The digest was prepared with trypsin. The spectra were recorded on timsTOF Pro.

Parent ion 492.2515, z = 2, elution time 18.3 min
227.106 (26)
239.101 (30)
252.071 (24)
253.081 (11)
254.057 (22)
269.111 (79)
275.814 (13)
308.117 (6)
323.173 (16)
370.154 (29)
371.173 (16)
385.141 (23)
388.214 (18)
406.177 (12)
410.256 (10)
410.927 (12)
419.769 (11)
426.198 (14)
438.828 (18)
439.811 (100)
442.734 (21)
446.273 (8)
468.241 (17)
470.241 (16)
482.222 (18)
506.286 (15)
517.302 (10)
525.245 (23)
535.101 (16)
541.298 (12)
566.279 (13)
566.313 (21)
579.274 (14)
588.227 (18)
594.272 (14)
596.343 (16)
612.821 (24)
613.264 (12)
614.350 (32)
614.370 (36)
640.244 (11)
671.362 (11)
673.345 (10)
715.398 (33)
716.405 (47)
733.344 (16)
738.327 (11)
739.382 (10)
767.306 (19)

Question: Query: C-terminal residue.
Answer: Lysine, written K.

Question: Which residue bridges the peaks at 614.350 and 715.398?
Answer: The separation is 101.048, consistent with threonine (T) at residue mass 101.048.

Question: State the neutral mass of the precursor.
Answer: 982.488 Da, where the mass equals 2 times (m/z − 1.00728).

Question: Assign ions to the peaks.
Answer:
517.302 → y5
614.350 → y6
715.398 → y7
269.111 → b2
370.154 → b3
566.279 → b5
738.327 → b7
596.343 → y6-H2O

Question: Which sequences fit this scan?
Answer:
1. MHTPVGDVK - firm, 99%

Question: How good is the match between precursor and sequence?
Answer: The calculated value is m/z 492.2526, and the resulting error is -2.2 ppm.

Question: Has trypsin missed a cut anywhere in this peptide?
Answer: No missed sites.

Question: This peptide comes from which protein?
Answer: GDP-perosamine synthase (BruAb1_0544, Q57EK4), residues 268 to 276.

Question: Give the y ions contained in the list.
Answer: y5, y6 and y7.